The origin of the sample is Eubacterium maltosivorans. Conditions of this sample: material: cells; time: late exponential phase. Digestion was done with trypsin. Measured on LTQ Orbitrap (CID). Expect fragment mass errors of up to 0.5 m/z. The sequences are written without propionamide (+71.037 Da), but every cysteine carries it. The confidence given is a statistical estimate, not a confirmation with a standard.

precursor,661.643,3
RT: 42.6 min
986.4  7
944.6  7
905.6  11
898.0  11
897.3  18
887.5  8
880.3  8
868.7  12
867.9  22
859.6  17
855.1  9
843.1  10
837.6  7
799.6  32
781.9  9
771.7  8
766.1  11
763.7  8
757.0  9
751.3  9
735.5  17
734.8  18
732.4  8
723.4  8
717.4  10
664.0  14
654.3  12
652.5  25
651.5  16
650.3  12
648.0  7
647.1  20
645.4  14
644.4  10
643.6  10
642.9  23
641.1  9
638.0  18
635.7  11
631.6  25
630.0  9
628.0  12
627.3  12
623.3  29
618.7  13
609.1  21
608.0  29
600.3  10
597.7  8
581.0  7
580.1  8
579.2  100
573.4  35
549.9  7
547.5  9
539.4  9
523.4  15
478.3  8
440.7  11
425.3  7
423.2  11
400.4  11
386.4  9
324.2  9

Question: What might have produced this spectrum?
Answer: TFHESHFSIQDDHNLR (0.99)

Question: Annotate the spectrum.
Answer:
- y4, 539.4
- y14+++, 579.2
- b10++, 608.0
- y5, 654.3
- y12++, 734.8
- y6-H2O, 751.3
- y13++, 799.6
- y14++, 867.9
- y7, 897.3